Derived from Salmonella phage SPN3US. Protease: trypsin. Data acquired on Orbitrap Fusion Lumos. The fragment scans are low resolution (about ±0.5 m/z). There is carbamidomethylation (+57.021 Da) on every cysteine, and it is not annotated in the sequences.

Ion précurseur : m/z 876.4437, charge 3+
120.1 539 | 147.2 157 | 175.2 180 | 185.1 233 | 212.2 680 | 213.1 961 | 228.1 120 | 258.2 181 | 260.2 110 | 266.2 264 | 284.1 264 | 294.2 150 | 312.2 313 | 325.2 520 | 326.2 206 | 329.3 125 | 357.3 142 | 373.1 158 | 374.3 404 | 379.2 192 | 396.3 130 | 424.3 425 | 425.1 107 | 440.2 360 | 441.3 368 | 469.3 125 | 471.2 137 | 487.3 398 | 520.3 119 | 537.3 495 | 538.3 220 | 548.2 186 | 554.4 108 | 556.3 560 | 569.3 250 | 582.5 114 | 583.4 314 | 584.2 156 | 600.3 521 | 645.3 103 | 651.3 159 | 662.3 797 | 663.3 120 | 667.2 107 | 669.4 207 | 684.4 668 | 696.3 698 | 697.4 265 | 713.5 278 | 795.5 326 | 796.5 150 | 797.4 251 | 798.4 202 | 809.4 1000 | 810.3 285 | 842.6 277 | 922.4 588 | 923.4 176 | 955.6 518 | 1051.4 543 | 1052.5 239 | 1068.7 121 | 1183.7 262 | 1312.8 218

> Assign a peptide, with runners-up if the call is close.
{"(pyro)-QLFPNLVIPDLDDIELFNCNVR": "99%"}

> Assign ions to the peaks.
175.2 -> y1, 548.2 -> y4, 662.3 -> y5, 809.4 -> y6, 922.4 -> y7, 1051.4 -> y8, 469.3 -> b4, 583.4 -> b5, 696.3 -> b6, 795.5 -> b7, 645.3 -> y5-NH3, 120.1 -> imm. F, 584.2 -> b5 iso1, 663.3 -> y5 iso1, 697.4 -> b6 iso1, 796.5 -> b7 iso1, 810.3 -> y6 iso1, 923.4 -> y7 iso1, 1052.5 -> y8 iso1

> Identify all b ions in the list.
b4, b5, b6 and b7.

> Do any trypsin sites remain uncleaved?
Count: 0.